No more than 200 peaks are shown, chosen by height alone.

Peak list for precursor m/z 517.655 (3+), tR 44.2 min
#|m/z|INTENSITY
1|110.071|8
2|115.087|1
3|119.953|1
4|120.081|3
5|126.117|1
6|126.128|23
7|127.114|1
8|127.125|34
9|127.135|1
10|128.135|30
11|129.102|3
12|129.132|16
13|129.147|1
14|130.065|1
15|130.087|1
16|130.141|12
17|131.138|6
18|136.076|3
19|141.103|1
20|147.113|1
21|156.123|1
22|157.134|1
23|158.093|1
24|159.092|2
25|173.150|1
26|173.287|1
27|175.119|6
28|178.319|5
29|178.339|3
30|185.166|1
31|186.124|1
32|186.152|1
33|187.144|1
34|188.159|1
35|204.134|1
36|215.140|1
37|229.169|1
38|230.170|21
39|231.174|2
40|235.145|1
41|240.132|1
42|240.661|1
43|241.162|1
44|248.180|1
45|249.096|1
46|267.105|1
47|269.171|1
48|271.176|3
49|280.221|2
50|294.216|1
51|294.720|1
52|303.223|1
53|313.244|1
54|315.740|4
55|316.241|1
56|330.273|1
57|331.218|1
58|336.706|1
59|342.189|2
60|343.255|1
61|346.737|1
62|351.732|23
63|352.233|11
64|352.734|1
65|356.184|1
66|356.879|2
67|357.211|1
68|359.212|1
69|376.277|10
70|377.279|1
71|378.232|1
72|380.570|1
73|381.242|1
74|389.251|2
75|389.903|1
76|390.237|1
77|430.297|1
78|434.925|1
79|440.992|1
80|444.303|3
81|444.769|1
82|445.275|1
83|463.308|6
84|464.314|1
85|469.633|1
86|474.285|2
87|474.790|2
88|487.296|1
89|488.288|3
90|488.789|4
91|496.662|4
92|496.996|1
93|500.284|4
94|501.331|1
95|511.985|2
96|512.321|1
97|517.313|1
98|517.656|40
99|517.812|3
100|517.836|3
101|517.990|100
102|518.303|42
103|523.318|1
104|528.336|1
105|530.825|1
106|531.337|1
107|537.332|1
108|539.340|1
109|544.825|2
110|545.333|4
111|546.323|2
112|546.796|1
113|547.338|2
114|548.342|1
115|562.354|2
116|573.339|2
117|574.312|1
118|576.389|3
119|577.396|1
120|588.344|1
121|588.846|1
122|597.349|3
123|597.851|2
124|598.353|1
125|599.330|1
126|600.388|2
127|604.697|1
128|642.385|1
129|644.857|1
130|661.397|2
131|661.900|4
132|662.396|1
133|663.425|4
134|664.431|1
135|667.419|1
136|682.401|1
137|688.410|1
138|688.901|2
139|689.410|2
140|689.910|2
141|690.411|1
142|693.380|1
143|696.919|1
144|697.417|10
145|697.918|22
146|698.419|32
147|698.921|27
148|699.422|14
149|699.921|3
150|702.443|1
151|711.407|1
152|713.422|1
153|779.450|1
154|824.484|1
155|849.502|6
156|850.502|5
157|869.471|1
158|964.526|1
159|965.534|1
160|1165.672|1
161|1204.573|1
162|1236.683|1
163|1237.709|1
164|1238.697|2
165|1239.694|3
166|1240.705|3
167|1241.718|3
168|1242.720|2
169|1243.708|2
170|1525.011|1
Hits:
#1 [+229.1629]-K[+229.1629]DWSLSK[+229.1629] | 99%
Mods: a TMT 6/10/11-plex tag on the N-terminus, a TMT 6/10/11-plex tag on K1 and a TMT 6/10/11-plex tag on K7
Monoisotopic mass: 1549.9437 Da
Intensity explained: 39%
Bonds covered: 6 of 6
Source protein: Dedicator of cytokinesis protein 5 (DOCK5, Q9H7D0)
Position in protein: 1735-1741
Taxon: Homo sapiens
Neutral mass: 1549.943 Da
Order not fixed by the main ion series: none
Peaks accounted for: 517.656 -> prec^3, 127.125 -> reporter, 128.135 -> reporter, 351.732 -> b2^2, 126.128 -> reporter, 230.170 -> tag ion, 129.132 -> reporter, 130.141 -> reporter, 352.233 -> b2^2 13C, 376.277 -> y1, 849.502 -> y5, 131.138 -> reporter, 463.308 -> y2, 850.502 -> y5 13C, 663.425 -> y4, 488.789 -> b4^2 13C, 576.389 -> y3, 488.288 -> b4^2, 159.092 -> W immonium, 231.174 -> tag ion 13C, 544.825 -> b5^2, 511.985 -> prec-NH3^3, 352.734 -> b2^2 13C2, 377.279 -> y1 13C, 664.431 -> y4 13C, 965.534 -> y6 13C, 127.135 -> reporter, 464.314 -> y2 13C, 702.443 -> b2, 964.526 -> y6, 577.396 -> y3 13C, 444.769 -> b3^2, 294.216 -> b1^2, 126.117 -> reporter, 512.321 -> prec-NH3^3 13C, 588.344 -> b6^2

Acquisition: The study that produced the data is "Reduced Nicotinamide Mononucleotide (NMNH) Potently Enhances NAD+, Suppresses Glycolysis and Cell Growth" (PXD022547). Sampled organism(s): Homo sapiens. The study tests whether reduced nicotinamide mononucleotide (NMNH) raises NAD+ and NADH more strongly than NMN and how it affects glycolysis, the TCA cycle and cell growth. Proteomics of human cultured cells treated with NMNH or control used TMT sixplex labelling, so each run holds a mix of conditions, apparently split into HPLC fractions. The digest was prepared with trypsin. These are HCD spectra acquired on Orbitrap Fusion Lumos.